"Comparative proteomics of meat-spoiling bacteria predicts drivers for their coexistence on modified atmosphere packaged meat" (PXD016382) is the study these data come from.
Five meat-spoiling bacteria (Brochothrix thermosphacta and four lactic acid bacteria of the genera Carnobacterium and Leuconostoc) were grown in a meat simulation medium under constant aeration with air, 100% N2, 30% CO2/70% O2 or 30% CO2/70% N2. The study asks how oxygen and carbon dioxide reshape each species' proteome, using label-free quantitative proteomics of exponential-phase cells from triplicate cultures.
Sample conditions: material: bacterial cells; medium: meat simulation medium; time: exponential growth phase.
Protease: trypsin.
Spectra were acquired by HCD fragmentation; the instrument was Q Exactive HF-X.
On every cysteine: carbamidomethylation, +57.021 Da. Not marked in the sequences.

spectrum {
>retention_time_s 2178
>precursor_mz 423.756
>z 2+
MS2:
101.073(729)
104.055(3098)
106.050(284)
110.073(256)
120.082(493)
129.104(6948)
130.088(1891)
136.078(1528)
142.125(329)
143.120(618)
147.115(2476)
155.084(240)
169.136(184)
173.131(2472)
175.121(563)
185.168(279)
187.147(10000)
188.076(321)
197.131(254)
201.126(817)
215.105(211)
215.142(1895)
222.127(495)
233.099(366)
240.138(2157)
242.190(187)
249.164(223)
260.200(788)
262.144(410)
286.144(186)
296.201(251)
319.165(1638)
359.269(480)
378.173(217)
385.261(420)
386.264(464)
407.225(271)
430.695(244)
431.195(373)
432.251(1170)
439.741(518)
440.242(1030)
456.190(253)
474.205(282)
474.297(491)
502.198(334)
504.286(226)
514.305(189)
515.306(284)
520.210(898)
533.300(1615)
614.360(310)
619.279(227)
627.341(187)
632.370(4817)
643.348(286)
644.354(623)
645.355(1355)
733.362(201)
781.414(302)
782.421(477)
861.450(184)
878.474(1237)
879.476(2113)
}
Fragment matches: 147.115 y1; 262.144 y2; 319.165 y3; 432.251 y4; 533.300 y5; 632.370 y6; 215.142 b2; 129.104 y1-18; 130.088 y1-17; 614.360 y6-18; 197.131 b2-18; 296.201 b3-18; 187.147 a2; 173.131 int VT-28; 201.126 int VT; 286.144 int IGD
Interpretation: TIVTIGDK (0.99)
Elemental formula: C37H67N9O13
Intensity explained: 57%
Protein: Cys-tRNA(Pro)/Cys-tRNA(Cys) deacylase (ybaK, A0AAW9K1J4)
Organism: Carnobacterium maltaromaticum